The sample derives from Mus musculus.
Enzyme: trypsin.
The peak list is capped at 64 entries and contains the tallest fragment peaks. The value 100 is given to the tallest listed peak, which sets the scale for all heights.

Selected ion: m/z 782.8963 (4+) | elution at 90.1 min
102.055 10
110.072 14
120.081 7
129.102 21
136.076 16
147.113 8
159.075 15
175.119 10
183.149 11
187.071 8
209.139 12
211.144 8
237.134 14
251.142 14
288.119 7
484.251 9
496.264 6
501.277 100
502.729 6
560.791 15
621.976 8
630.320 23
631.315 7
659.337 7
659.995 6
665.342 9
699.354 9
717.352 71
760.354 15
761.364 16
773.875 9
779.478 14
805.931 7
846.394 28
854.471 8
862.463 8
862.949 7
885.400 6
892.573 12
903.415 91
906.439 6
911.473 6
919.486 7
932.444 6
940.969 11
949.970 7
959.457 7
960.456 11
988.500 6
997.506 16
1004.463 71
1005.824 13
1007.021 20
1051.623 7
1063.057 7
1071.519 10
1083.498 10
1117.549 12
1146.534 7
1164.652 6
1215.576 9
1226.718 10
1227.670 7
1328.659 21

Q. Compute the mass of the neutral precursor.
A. Mass (neutral) 3127.556 Da, computed as (m/z − 1.00728) × 4.

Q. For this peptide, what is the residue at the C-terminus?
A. The residue is arginine (R).

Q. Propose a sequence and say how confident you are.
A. IPADLRIISANGC[Carbamidomethyl]KVDNSSLTGESEPQTR
Posterior probability: 99%

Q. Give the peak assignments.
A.
mz,ion
102.055,Imm-E
159.075,int. SA
175.119,y1
183.149,a2
187.071,int. AD
211.144,b2
251.142,y4(2+)
288.119,int. TGE
484.251,y4-NH3
501.277,y4
630.320,y5
717.352,y6
779.478,b7
846.394,y7
862.463,b16(2+)
885.400,y8-H2O
903.415,y8
919.486,b17(2+)
997.506,b19-H2O(2+)
1004.463,y9
1005.824,y28(3+)
1063.057,b20(2+)
1117.549,y10

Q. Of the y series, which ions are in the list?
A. y1, y4, y5, y6, y7, y8, y9, y10 and y28.

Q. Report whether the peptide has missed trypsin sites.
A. Cleavage did not occur after R6 and K14; the total is 2.

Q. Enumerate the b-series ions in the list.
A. b2, b7, b16, b17 and b20.